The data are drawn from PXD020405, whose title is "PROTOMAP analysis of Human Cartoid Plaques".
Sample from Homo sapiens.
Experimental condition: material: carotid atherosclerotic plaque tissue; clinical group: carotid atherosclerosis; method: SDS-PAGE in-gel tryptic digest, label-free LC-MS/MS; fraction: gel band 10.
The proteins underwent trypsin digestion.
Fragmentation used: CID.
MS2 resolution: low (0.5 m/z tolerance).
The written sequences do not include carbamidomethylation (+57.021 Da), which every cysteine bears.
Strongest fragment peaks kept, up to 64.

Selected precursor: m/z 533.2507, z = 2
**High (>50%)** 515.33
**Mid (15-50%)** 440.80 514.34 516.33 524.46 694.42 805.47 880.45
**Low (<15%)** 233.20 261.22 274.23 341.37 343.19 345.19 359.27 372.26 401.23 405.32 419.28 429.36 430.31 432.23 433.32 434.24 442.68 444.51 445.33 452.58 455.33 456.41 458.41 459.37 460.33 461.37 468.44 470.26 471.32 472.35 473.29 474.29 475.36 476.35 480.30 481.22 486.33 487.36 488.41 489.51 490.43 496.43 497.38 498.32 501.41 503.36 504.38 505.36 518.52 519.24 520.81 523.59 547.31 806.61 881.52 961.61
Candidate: NAWM(+15.99)SWVR [confident, 99%]
Monoisotopic mass: 1064.4862 Da
Precursor mass error: +0.6 ppm
Explained intensity: 22%
Cleavages seen: 5 of 7
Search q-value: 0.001
Protein match: Immunoglobulin heavy variable 3-15 (IGHV3-15, A0A0B4J1V0)
Measured neutral mass: 1064.487 Da
Marked peaks: y2 (274.23), y3 (460.33), y4 (547.31), y5 (694.42), y6 (880.45), y6^2+ (440.80), b3 (372.26), b4 (519.24), p-H2O^2+ (524.46), y6 iso1 (881.52)